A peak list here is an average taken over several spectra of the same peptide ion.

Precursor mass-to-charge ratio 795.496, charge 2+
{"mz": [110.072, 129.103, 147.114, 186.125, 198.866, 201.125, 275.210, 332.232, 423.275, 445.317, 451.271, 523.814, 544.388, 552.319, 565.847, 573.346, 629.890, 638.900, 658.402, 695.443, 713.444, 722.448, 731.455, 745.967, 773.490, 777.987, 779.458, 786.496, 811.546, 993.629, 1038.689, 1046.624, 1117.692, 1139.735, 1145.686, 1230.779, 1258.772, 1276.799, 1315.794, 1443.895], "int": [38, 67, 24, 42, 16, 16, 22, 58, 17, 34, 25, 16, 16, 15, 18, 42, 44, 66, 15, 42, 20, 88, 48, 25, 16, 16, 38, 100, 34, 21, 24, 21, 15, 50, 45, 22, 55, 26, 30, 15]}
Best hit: VTIHTARPGIVIGKK
Match probability: 0.99
Other possibilities: none in contention
Calculated mass: 1588.9777 Da; Bond coverage: 11 of 14; From protein: Small ribosomal subunit protein uS3 (rpsC, P0A7V3); Order not fixed by the main ion series: A6-R7, P8-I10
Assignments: 110.072 [imm H]; 129.103 [y1-18]; 147.114 [y1]; 186.125 [internal GK]; 201.125 [b2]; 275.210 [y2]; 332.232 [y3]; 423.275 [a4]; 445.317 [y4]; 451.271 [b4]; 523.814 [b10^2]; 544.388 [y5]; 552.319 [b5]; 573.346 [b11^2]; 629.890 [b12^2]; 638.900 [y12^2]; 658.402 [b13^2]; 695.443 [y13^2]; 713.444 [b14-18^2]; 722.448 [b14^2]; 745.967 [y14^2]; 779.458 [b7]; 786.496 [p-18^2]; 811.546 [y8]; 1038.689 [y10]; 1046.624 [b10]; 1117.692 [a11]; 1139.735 [y11]; 1145.686 [b11]; 1230.779 [a12]; 1258.772 [b12]; 1276.799 [y12]; 1315.794 [b13]; 1443.895 [b14]

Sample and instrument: The specimen is from Escherichia coli. MS2 fragmentation method: HCD.